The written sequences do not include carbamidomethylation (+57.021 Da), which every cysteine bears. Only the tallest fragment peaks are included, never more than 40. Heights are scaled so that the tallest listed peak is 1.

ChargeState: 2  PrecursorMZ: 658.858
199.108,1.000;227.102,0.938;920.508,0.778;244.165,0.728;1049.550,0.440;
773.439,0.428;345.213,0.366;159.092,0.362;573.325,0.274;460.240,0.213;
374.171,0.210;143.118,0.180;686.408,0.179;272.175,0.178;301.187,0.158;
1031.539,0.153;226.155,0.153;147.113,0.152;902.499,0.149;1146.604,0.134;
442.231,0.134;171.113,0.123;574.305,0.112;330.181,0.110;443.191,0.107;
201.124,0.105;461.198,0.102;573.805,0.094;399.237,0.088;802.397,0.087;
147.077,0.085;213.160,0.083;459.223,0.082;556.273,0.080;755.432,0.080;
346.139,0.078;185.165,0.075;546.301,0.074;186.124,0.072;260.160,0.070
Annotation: 147.113 (y1); 244.165 (y2); 345.213 (y3); 460.240 (y4); 573.325 (y5); 686.408 (y6); 773.439 (y7); 920.508 (y8); 1049.550 (y9); 1146.604 (y10); 573.805 (y10++); 171.113 (b2); 226.155 (y2-H2O); 442.231 (y4-H2O); 755.432 (y7-H2O); 902.499 (y8-H2O); 1031.539 (y9-H2O); 143.118 (a2); 199.108 (TP internal); 201.124 (SL internal); 227.102 (PE internal); 374.171 (PEF internal); 574.305 (y10++ isotope)
Putative IDs:
1) VAPEFSLLDTPK, probability 0.99
Molecular formula: C61H97N13O19 | Matched intensity: 79% | Bonds covered: 10 of 11 | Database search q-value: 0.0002 | From protein: Elongation factor 1-gamma 1 (MMYC01_204766, A0A175W7C5) | Position in protein: 201-212 | Organism: Madurella mycetomatis | Observed mass: 1315.701 Da

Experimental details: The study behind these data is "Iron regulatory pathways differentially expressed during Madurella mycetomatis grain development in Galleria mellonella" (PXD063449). The material is from Madurella mycetomatis. Conditions of this sample: strain: MM55; material: mycelia; treatment: iron limitation; time: 7 days; medium: iron-deplete yeast nitrogen base with glucose and glutamine, pH 6.5; extract: SDS lysate, FASP tryptic digest. The protease used was trypsin. Acquisition: HCD on Q Exactive.